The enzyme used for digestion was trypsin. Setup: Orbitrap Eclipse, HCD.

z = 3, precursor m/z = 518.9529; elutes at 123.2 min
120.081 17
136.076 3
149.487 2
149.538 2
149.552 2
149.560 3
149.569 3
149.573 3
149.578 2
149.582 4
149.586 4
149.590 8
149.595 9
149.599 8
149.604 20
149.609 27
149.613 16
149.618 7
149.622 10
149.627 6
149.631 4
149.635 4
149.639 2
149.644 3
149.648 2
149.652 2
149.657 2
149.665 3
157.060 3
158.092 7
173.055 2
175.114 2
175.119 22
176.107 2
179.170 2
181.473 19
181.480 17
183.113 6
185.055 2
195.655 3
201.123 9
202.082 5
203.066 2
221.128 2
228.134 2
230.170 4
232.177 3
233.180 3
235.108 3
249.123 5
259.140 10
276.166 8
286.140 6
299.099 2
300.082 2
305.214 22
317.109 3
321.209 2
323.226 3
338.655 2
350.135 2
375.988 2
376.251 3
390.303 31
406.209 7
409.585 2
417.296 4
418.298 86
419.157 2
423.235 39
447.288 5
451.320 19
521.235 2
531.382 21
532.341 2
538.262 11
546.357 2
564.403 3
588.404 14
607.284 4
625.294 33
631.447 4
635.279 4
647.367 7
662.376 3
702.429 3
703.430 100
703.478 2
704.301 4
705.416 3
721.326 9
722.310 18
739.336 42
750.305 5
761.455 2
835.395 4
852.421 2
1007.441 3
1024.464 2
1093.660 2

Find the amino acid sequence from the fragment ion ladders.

Given a precursor m/z of 518.9529 and a charge of 3+, the neutral mass equals 1553.837 Da.

The y-ion series, read from the C-terminus, with a start of 19.018 (water plus a proton):
y1 175.119: +156.101 = R
y2 276.166: +101.047 = T
y3 423.235: +147.069 = F
y4 538.262: +115.027 = D
y5 625.294: +87.032 = S
y6 739.336: +114.042 = N
y7 852.421: +113.085 = L/I
y9 1024.464: +172.043 = maybe D + G; order not shown
The whole peptide (MH+) lies 530.38 above the last y ion, matching perhaps L/I + L/I, after taking off the terminal +304.21

The b ions, taken from the N-terminus, build up from a proton (1.007):
b1 418.298: +417.291 = L/I with the terminal +304.21
b2 531.382: +113.084 = L/I
b3 588.404: +57.022 = G
b4 703.430: +115.026 = D

The matched peptide is (tmtpro)-ILGDINSDFTR, calculated mass 1553.837 Da. The steps do not tell L from I, so the letters chosen there are not shown by the ladders.

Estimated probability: 0.99
Fragment ions: 703.430: b4, 418.298: b1, 739.336: y6, 423.235: y3, 625.294: y5, 390.303: a1, 175.119: y1, 305.214: tag ion, 531.382: b2, 722.310: y6-NH3, 120.081: imm F, 588.404: b3, 538.262: y4, 259.140: y2-NH3, 721.326: y6-H2O, 276.166: y2, 158.092: y1-NH3, 406.209: y3-NH3, 286.140: LGD internal, 202.082: NS internal, 249.123: FT internal, 835.395: y7-NH3, 607.284: y5-H2O, 317.109: NSD internal, 1007.441: y9-NH3, 221.128: FT-CO internal, 521.235: y4-NH3, 299.099: NSD-H2O internal, 350.135: SDF internal, 852.421: y7, 173.055: GD internal, 228.134: IN internal, 185.055: SD-H2O internal, 1024.464: y9, 203.066: SD internal